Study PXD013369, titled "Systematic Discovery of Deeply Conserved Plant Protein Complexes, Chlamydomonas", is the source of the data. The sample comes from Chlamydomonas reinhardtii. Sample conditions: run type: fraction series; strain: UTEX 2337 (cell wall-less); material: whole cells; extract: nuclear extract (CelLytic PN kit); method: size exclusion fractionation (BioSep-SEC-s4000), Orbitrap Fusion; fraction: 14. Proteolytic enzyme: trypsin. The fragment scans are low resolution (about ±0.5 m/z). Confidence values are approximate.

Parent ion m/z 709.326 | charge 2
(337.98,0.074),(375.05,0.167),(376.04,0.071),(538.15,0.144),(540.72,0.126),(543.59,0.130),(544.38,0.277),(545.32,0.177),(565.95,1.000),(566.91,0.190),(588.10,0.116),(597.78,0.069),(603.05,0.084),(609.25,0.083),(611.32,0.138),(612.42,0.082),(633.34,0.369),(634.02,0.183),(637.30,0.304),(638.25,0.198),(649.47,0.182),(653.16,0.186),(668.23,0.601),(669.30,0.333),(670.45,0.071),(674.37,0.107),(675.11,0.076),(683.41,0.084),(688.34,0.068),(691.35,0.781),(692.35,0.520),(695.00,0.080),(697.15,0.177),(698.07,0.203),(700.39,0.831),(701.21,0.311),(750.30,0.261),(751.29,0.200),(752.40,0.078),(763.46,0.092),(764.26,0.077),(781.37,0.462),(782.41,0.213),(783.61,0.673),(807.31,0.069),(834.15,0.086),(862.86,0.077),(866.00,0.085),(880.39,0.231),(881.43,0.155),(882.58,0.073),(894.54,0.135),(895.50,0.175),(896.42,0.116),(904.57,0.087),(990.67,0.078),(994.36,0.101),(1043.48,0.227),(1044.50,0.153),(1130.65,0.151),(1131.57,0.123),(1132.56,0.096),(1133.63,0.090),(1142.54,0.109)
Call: C(+57.02)DVYVIGSYDAR
Match probability: 0.99
PTMs: carbamidomethylation on C1 | Molecular formula: C61H92N16O21S | Theoretical neutral mass: 1416.6344 Da | Share of listed intensity explained: 34% | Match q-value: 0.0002 | Protein match: Leucine-rich repeat-containing N-terminal plant-type domain-containing protein (CHLRE_17g737400v5, A0A2K3CRH8) | Location: 1193-1204 | Species: Chlamydomonas reinhardtii | Observed mass: 1416.637 Da
Peak annotations:
(337.98,0.074) "unknown",(375.05,0.167) "b3",(376.04,0.071) "unknown",(538.15,0.144) "b4",(540.72,0.126) "unknown",(543.59,0.130) "unknown",(544.38,0.277) "unknown",(545.32,0.177) "unknown",(565.95,1.000) "unknown",(566.91,0.190) "unknown",(588.10,0.116) "unknown",(597.78,0.069) "unknown",(603.05,0.084) "unknown",(609.25,0.083) "a5",(611.32,0.138) "y5",(612.42,0.082) "unknown",(633.34,0.369) "unknown",(634.02,0.183) "unknown",(637.30,0.304) "b5",(638.25,0.198) "unknown",(649.47,0.182) "unknown",(653.16,0.186) "unknown",(668.23,0.601) "y6",(669.30,0.333) "y6+i",(670.45,0.071) "unknown",(674.37,0.107) "unknown",(675.11,0.076) "unknown",(683.41,0.084) "unknown",(688.34,0.068) "unknown",(691.35,0.781) "unknown",(692.35,0.520) "unknown",(695.00,0.080) "unknown",(697.15,0.177) "unknown",(698.07,0.203) "unknown",(700.39,0.831) "precursor-H2O²⁺",(701.21,0.311) "unknown",(750.30,0.261) "b6",(751.29,0.200) "unknown",(752.40,0.078) "unknown",(763.46,0.092) "unknown",(764.26,0.077) "unknown",(781.37,0.462) "y7",(782.41,0.213) "y7+i",(783.61,0.673) "unknown",(807.31,0.069) "b7",(834.15,0.086) "unknown",(862.86,0.077) "unknown",(866.00,0.085) "unknown",(880.39,0.231) "y8",(881.43,0.155) "y8+i",(882.58,0.073) "unknown",(894.54,0.135) "unknown",(895.50,0.175) "unknown",(896.42,0.116) "unknown",(904.57,0.087) "unknown",(990.67,0.078) "unknown",(994.36,0.101) "unknown",(1043.48,0.227) "y9",(1044.50,0.153) "y9+i",(1130.65,0.151) "unknown",(1131.57,0.123) "unknown",(1132.56,0.096) "unknown",(1133.63,0.090) "unknown",(1142.54,0.109) "y10"